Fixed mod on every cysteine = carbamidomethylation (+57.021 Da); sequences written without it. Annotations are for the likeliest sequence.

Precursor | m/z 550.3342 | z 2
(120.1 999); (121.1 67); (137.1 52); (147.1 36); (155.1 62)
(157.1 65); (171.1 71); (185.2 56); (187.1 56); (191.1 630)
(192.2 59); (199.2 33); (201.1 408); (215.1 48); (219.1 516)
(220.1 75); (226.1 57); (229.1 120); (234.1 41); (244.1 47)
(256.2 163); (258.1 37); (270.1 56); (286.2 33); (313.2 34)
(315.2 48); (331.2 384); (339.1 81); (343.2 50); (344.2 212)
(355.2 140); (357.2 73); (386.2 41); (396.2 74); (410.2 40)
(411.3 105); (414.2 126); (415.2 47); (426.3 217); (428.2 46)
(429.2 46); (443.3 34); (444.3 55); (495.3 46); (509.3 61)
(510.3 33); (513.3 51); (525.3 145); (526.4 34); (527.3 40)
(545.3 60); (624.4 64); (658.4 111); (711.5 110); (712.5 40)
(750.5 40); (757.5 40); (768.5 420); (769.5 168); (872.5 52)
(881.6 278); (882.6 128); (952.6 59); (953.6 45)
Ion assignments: {"y1 +K(+8.01)": 155.1, "y2 +T": 256.2, "y3 +V": 355.2, "y4 +A": 426.3, "y5 +V": 525.3, "y6 +V": 624.4, "y7 +S": 711.5, "y8 +G": 768.5, "y9 +L": 881.6, "y10 +A": 952.6, "b2 +FA": 219.1, "y1-H2O": 137.1, "y8-H2O": 750.5, "b2-H2O": 201.1, "a2": 191.1, "y5 M+1": 526.4, "y7 M+1": 712.5, "y8 M+1": 769.5, "y9 M+1": 882.6, "y10 M+1": 953.6}
Leading candidate: FALGSVVAVTK(+8.01) (99%)
Chemical formula: C45[13C]6H86N10[15N]2O14
Monoisotopic mass: 1098.6528 Da
Share of listed intensity explained: 48%
Bonds covered: 10 of 10
Source protein: Exosome complex component 10 (EXOSC10, Q01780)
Order not shown by the fragments: none

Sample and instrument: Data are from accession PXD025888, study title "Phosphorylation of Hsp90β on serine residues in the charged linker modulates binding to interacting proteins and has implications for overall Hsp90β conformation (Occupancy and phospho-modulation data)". The origin of the sample is Homo sapiens. The experiment used Orbitrap Fusion as its mass spectrometer. Expect fragment mass errors of up to 0.5 m/z.